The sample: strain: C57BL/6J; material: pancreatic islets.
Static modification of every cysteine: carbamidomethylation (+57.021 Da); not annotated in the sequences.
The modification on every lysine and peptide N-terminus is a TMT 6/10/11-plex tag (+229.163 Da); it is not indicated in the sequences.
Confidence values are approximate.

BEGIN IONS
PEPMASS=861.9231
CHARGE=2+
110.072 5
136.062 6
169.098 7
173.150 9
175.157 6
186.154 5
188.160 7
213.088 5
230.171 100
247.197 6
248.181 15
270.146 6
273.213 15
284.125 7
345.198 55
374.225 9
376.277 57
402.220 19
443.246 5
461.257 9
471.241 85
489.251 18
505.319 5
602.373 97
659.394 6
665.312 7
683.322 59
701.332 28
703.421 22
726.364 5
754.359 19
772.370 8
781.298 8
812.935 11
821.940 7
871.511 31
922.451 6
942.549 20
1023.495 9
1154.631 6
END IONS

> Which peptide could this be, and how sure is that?
DGS[+79.9663]PDAPATPEK (99%)

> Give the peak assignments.
230.171: whole tag; 602.373: y3; 471.241: b3-98; 683.322: b5-98; 376.277: y1; 345.198: b1; 871.511: y6; 703.421: y4; 942.549: y7; 402.220: b2; 754.359: b6-98; 812.935: prec-98^2; 374.225: a2; 1023.495: b9-98; 781.298: b5; 169.098: internal AP; 284.125: internal PDA; 1154.631: y9; 922.451: b8-98; 270.146: internal PAT; 505.319: y2; 213.088: internal PD

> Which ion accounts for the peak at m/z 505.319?
m/z 505.319 corresponds to y2, i.e. the last 2 residues (EK), charge 1+.

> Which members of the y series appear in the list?
y1, y2, y3, y4, y6, y7 and y9.

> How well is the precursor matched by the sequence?
The mass error is +2.2 ppm, as the calculated m/z is 861.9212.